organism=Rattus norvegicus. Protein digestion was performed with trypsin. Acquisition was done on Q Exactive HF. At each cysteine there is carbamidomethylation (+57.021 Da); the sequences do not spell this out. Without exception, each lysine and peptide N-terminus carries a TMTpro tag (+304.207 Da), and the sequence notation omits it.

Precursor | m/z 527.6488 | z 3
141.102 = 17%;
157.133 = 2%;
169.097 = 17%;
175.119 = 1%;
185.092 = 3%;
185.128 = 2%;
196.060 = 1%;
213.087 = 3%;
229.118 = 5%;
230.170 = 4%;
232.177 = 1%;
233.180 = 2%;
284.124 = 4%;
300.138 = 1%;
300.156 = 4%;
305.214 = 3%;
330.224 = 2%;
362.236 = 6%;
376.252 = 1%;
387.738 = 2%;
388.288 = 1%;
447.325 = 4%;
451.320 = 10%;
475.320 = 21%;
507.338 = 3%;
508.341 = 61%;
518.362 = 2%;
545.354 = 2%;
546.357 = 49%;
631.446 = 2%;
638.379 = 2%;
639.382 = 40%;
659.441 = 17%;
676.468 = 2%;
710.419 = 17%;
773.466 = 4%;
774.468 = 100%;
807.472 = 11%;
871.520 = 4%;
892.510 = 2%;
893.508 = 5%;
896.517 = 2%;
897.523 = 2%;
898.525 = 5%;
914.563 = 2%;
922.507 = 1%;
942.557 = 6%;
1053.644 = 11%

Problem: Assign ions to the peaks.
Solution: y1 +K = 451.320; y2 +G = 508.341; y3 +M = 639.382; y4 +A = 710.419; y5 +P = 807.472; y6 +D = 922.507; b1 +G = 362.236; b2 +I = 475.320; b3 +A = 546.357; b4 +L = 659.441; b5 +D = 774.468; b6 +P = 871.520; b7 +A = 942.557; a2 = 447.325; a3 = 518.362; a4 = 631.446; a7 = 914.563; internal PA-CO = 141.102; internal IA-CO = 157.133; internal PA = 169.097; internal DP-CO = 185.092; internal IA = 185.128; internal DP = 213.087; internal LD = 229.118; internal DPA = 284.124; internal PAM = 300.138; internal ALD = 300.156; whole tag = 305.214

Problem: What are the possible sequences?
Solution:
1. GIALDPAMGK, 0.99

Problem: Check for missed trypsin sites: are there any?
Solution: Count: 0.